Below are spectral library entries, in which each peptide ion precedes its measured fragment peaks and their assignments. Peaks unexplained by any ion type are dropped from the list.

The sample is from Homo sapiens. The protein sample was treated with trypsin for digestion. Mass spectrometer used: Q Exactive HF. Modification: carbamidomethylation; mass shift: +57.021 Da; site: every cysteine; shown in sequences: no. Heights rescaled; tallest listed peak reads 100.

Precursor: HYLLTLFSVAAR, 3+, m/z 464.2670
110.071 13 immonium H
120.081 100 immonium F
136.076 4 immonium Y
158.092 6 y(1)-NH3
159.113 10 SV-CO internal
175.119 20 y(1)
187.108 8 SV internal
207.113 5 FS-CO internal
229.127 6 y(2)-NH3
235.108 5 FS internal
246.157 5 y(2)
273.135 10 a(2)
300.165 9 y(3)-NH3
301.130 22 b(2)
317.193 27 y(3)
396.203 11 b(3)-H2O
414.213 16 b(3)
416.262 25 y(4)
503.294 66 y(5)
527.298 11 b(4)
600.353 3 a(5)
610.335 29 b(5)-H2O
628.344 16 b(5)
632.351 6 y(6)-H2O
650.363 36 y(6)
713.437 4 a(6)
723.421 10 b(6)-H2O
741.432 9 b(6)
763.443 4 y(7)
Confidence: confident

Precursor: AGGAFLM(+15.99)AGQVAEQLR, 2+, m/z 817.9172
120.081 66 immonium F
171.113 18 VA internal
175.119 65 y(1)
186.087 33 b(3)
229.131 20 a(4)
257.125 36 b(4)
376.199 23 a(5)
404.194 23 b(5)
416.261 12 y(3)
616.342 27 y(5)
715.410 19 y(6)
843.465 14 y(7)
900.491 70 y(8)
971.522 100 y(9)
1054.564 46 y(10)-CH4SO
1118.568 63 y(10)
1167.654 30 y(11)-CH4SO
1231.652 34 y(11)
Confidence: confident